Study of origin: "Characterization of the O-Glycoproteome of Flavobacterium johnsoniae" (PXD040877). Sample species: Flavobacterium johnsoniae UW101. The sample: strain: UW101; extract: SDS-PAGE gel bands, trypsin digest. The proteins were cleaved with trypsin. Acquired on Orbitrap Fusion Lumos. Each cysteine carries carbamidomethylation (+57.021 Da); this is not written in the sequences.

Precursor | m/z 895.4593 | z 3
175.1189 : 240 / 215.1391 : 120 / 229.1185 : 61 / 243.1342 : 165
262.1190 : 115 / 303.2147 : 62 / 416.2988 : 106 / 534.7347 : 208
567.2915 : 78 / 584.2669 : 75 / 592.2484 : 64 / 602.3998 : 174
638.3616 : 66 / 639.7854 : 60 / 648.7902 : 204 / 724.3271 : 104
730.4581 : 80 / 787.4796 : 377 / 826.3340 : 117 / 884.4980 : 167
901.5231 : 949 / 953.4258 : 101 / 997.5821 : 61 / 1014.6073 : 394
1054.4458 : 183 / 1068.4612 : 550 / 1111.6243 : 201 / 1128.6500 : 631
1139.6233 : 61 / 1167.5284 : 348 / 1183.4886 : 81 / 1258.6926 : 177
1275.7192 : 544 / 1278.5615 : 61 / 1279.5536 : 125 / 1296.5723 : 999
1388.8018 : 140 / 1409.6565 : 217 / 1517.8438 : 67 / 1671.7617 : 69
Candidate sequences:
* IETNHEGTADVEIFNINGQSVLKR - 0.99
Mods: none
Molecular formula: C115H186N34O40
Monoisotopic mass: 2683.3566 Da
Error: -0.2 ppm
Explained intensity: 92%
Bonds covered: 16 of 23
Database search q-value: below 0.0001
Protein match: Candidate beta-glycosidase glycoside hydrolase family 5 (Fjoh_1905, A5FIN0)
Location: 652-675
Taxon: Flavobacterium johnsoniae
Neutral mass: 2683.356 Da
Fragment matches:
175.1189 : 240 "y1+" / 215.1391 : 120 "a2+" / 229.1185 : 61 "int. VE" / 243.1342 : 165 "b2+"
262.1190 : 115 "int. FN" / 303.2147 : 62 "y2+" / 416.2988 : 106 "y3+" / 534.7347 : 208 "b10++"
567.2915 : 78 "none" / 584.2669 : 75 "b11++" / 592.2484 : 64 "none" / 602.3998 : 174 "y5+"
638.3616 : 66 "y11++" / 639.7854 : 60 "b12-H2O++" / 648.7902 : 204 "b12++" / 724.3271 : 104 "b6+"
730.4581 : 80 "y6+" / 787.4796 : 377 "y7+" / 826.3340 : 117 "none" / 884.4980 : 167 "y8-NH3+"
901.5231 : 949 "y8+" / 953.4258 : 101 "b9+" / 997.5821 : 61 "y9-NH3+" / 1014.6073 : 394 "y9+"
1054.4458 : 183 "none" / 1068.4612 : 550 "b10+" / 1111.6243 : 201 "y10-NH3+" / 1128.6500 : 631 "y10+"
1139.6233 : 61 "none" / 1167.5284 : 348 "b11+" / 1183.4886 : 81 "none" / 1258.6926 : 177 "y11-NH3+"
1275.7192 : 544 "y11+" / 1278.5615 : 61 "b12-H2O+" / 1279.5536 : 125 "b12-NH3+" / 1296.5723 : 999 "b12+"
1388.8018 : 140 "y12+" / 1409.6565 : 217 "b13+" / 1517.8438 : 67 "y13+" / 1671.7617 : 69 "none"